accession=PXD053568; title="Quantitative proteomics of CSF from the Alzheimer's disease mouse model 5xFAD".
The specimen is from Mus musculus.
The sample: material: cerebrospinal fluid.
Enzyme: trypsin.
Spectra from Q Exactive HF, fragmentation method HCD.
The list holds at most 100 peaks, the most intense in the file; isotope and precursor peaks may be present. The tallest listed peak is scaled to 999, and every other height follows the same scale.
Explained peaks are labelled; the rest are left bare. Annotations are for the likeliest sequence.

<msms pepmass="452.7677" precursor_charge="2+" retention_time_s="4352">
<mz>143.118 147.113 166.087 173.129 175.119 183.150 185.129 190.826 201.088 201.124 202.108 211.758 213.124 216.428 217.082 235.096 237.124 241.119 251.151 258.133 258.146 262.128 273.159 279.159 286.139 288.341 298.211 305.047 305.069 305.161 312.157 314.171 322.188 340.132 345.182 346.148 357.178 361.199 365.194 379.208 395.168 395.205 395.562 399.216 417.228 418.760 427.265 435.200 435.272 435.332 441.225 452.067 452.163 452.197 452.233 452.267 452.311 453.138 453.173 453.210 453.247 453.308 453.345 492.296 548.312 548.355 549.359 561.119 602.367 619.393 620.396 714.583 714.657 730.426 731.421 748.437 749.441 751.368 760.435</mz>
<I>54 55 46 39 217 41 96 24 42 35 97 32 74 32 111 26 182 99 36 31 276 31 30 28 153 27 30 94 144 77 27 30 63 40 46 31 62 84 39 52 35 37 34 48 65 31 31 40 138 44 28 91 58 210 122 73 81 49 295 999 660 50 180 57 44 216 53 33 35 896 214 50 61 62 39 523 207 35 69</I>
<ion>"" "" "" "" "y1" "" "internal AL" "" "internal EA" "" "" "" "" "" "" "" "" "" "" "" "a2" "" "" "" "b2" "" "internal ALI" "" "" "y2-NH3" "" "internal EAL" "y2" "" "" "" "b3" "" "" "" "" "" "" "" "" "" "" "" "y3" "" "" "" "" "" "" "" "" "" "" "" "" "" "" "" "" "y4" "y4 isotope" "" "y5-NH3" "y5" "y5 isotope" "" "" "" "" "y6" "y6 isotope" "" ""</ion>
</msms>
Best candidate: [+57.0215]-VEALIFR (85%)
Precursor error: +3.4 ppm
Bonds covered: 6 of 6
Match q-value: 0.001
Taxon: Mus musculus
Observed mass: 903.521 Da
Order not shown by the fragments: none